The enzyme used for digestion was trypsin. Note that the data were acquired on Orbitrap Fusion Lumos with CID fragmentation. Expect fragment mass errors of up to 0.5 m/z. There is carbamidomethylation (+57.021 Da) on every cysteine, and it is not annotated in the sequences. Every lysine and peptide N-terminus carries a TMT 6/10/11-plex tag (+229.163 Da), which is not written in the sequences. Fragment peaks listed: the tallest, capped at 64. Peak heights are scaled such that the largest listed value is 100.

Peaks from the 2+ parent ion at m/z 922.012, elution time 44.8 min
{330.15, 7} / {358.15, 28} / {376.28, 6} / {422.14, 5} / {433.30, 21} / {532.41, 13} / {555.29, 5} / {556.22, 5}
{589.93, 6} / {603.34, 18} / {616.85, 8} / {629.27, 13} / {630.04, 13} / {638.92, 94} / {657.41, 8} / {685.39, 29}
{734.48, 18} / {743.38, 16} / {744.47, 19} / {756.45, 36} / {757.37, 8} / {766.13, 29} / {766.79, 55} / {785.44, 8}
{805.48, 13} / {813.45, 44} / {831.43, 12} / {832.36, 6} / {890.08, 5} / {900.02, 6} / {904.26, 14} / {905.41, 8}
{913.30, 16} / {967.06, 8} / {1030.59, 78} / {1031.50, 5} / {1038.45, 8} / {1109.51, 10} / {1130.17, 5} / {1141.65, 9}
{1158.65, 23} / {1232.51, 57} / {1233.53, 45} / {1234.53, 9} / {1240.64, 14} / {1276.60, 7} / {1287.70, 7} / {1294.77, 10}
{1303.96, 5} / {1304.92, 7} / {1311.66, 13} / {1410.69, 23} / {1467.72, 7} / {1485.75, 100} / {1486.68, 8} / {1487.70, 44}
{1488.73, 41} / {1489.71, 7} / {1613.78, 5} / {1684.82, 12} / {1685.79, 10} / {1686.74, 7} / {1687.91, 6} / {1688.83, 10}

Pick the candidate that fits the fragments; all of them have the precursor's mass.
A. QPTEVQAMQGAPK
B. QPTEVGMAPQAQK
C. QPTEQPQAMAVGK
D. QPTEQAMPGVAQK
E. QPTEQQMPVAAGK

C, QPTEQPQAMAVGK. Matched fragment ions of the b and y series: 9 for A, 9 for B, 21 for C, 11 for D and 13 for E.

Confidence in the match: near certain
Annotation: 1485.75 [y12], 1030.59 [y8], 813.45 [b5], 685.39 [b4], 358.15 [b1], 1410.69 [b11], 1158.65 [y9], 433.30 [y2], 603.34 [y4], 734.48 [y5], 913.30 [p-H2O^2+], 743.38 [y12^2+], 1240.64 [b9], 532.41 [y3], 1311.66 [b10], 805.48 [y6], 1109.51 [b8], 1141.65 [y9-NH3], 1038.45 [b7], 1486.68 [y12 iso1], 785.44 [a5], 657.41 [a4], 1467.72 [b12], 1287.70 [y10], 330.15 [a1], 376.28 [y1], 1031.50 [y8 iso1], 556.22 [b3]